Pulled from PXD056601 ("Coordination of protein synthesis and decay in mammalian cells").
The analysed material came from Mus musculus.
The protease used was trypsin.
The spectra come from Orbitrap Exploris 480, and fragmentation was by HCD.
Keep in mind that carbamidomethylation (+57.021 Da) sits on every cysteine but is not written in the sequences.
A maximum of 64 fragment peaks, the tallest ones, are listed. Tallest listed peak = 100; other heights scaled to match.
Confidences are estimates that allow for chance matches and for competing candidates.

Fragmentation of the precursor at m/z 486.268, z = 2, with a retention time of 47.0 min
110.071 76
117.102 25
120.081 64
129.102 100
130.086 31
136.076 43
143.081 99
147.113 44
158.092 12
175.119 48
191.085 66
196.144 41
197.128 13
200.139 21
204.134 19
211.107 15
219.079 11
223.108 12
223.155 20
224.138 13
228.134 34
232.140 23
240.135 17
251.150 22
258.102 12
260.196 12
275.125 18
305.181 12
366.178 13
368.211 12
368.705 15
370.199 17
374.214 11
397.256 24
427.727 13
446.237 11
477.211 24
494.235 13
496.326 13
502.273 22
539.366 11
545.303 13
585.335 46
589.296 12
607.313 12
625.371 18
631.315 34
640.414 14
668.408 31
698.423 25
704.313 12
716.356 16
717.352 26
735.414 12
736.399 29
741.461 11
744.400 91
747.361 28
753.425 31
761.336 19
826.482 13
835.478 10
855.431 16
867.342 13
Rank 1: VQLEQAGAR [confident, 99%]
Theoretical neutral mass: 970.5196 Da
Bond coverage: 5 of 8
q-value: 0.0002
Residues the ladder does not order: V1-Q2, A6-A8
Peaks accounted for: y1 +R 175.119; y4 +AGA 374.214; y5 +Q 502.273; y6 +E 631.315; y7 +L 744.400; b2 +VQ 228.134; y1-NH3 158.092; y8-NH3 855.431; y8-H2O^2 427.727; b2-NH3 211.107; a2 200.139